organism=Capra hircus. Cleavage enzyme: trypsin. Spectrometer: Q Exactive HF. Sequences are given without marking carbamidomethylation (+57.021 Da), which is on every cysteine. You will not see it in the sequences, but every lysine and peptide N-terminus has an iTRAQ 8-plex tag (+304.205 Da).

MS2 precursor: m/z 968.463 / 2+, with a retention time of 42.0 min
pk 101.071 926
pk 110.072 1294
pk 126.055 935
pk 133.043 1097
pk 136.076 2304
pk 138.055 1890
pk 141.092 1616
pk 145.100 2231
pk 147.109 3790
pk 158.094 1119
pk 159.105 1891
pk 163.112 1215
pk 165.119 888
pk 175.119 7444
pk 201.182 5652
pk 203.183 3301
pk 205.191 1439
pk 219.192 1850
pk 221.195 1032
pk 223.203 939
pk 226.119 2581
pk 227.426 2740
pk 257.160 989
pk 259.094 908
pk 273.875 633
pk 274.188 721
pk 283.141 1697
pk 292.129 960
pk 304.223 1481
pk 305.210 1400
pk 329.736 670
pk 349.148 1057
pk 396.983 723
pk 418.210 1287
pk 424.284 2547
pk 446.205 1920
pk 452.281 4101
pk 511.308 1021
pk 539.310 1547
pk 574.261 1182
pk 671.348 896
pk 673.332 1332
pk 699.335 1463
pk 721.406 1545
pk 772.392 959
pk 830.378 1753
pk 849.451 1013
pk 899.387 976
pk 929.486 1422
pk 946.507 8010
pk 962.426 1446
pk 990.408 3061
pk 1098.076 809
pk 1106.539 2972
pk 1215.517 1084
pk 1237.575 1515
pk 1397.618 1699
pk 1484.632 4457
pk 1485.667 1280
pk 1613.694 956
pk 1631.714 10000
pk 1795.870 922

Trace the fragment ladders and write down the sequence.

Given a precursor m/z of 968.463 and a charge of 2+, the neutral mass equals 1934.911 Da.

y series, C-terminal residue first, counted from water plus a proton (19.018):
y1 175.119: +156.101 = R
y2 274.188: +99.069 = V
y? 721.406: +447.218 = an unassigned stretch
y? 849.451: +128.045 = Q
y? 946.507: +97.056 = P
y? 1106.539: +160.032 = C(+57.02)
y? 1237.575: +131.036 = M
y? 1397.618: +160.043 = C(+57.02)
y? 1484.632: +87.014 = S
Taking the last y ion from MH+ leaves 451.29 = F with the terminal +304.21

Here is the b series, read from the N-terminus and starting from a proton (1.007):
b1 452.281: +451.274 = F with the terminal +304.21
b2 539.310: +87.029 = S
b3 699.335: +160.025 = C(+57.02)
b4 830.378: +131.043 = M
b5 990.408: +160.030 = C(+57.02)
b7 1215.517: +225.109 = a gap (could be P + Q, in either order)

These steps get as far as FSCMCPQ{447.218}VR, leaving the gaps open.

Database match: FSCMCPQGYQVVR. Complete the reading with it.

GYQV accounts for the 447.218 gap (calc. 447.212).
Its calculated mass is 1934.911 Da, and the precursor gives 1934.911.

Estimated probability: 99%
Ions assigned:
101.071	imm Q
133.043	imm C(cam)
136.076	imm Y
158.094	y1-NH3
175.119	y1
226.119	int PQ
257.160	y2-NH3
274.188	y2
283.141	int PQG
292.129	int YQ
305.210	intact tag
349.148	int QGY
424.284	a1
446.205	int PQGY
452.281	b1
511.308	a2
539.310	b2
574.261	int PQGYQ
671.348	a3
699.335	b3
721.406	y6
830.378	b4
849.451	y7
929.486	y8-NH3
946.507	y8
990.408	b5
1106.539	y9
1215.517	b7
1237.575	y10
1397.618	y11
1484.632	y12